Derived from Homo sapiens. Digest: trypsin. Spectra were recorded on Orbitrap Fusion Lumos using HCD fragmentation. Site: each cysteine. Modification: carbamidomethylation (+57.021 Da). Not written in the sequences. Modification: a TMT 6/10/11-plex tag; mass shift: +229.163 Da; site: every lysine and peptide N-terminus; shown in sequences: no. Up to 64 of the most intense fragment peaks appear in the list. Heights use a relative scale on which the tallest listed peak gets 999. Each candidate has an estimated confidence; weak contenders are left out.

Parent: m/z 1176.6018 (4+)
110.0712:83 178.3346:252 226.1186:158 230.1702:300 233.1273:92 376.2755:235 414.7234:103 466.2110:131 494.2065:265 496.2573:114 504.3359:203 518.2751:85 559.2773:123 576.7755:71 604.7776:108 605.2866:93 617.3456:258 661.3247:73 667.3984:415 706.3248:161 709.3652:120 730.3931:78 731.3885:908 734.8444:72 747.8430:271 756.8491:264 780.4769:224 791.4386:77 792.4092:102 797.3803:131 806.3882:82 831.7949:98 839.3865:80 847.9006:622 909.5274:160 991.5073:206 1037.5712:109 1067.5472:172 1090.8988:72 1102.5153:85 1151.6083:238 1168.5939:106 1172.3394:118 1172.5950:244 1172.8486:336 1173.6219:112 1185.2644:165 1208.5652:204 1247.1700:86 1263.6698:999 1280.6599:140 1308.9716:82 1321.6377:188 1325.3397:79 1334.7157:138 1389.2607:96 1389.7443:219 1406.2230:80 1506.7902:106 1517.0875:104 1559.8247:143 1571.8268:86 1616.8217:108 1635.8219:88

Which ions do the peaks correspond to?
376.28 is y1 +K, 504.34 is y2 +Q, 667.40 is y3 +Y, 780.48 is y4 +I, 909.53 is y5 +E, 1037.57 is y6 +Q, 1151.61 is y7 +N, 1280.66 is y8 +E, 709.37 is y9^2+ +H, 1389.26 is y19^2+, 518.28 is b4, 617.35 is b5 +V, 731.39 is b6 +N, 991.51 is b8 +PY, 1208.57 is b10 +CG, 1321.64 is b11 +L, 1406.22 is b22^2+, 1172.34 is prec-NH3^4+, 494.21 is internal YCGL, 110.07 is imm(H), 230.17 is cleaved tag, 1172.60 is prec-NH3^4+ isotope, 1172.85 is prec-NH3^4+ 2nd isotope

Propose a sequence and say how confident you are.
SGSGVNPYCGLIEEAYGLDKIEFLQSHENQEIYQK
Estimated confidence: 0.99

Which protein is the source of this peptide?
Importin subunit alpha-7 (KPNA6, O60684), residues 459 to 493.